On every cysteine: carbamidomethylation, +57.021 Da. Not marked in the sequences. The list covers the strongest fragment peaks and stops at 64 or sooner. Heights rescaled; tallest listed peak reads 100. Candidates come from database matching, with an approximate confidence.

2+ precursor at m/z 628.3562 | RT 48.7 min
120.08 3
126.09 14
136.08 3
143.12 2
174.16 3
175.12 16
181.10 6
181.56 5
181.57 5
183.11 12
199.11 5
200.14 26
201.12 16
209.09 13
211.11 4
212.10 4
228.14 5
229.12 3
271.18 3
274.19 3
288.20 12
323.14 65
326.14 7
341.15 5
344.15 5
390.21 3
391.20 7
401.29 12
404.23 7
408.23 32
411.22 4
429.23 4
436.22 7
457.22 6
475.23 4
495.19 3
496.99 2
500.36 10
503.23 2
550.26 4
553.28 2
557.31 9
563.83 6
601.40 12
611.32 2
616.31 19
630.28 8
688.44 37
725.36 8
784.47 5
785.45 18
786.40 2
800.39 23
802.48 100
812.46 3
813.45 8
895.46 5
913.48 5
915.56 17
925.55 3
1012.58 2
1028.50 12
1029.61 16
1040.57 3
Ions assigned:
802.48: y7
323.14: b3-H2O
688.44: y6
200.14: NI-CO internal
785.45: y7-NH3
915.56: y8
1029.61: y9
175.12: y1
201.12: TV internal
209.09: b2-H2O
601.40: y5
401.29: y3
183.11: TV-H2O internal
288.20: y2
500.36: y4
436.22: b4-H2O
563.83: y10++
784.47: y7-H2O
199.11: a2
341.15: b3
228.14: NI internal
212.10: PN internal
550.26: b5-H2O
271.18: y2-NH3
1012.58: y9-NH3
First choice: EPNINSTVILR
Chance of being right: 0.99
Elemental formula: C54H94N16O18 | Theoretical neutral mass: 1254.6932 Da | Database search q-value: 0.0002 | Species: Saccharomyces cerevisiae | Precursor neutral mass: 1254.698 Da | Residues whose order the peaks leave open: none

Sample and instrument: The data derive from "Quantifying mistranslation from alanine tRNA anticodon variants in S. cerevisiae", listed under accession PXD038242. The sample under study is from Saccharomyces cerevisiae. Recorded for this sample: material: cells; medium: medium lacking leucine and uracil. For digestion, trypsin was used. Instrument: Orbitrap Eclipse, HCD.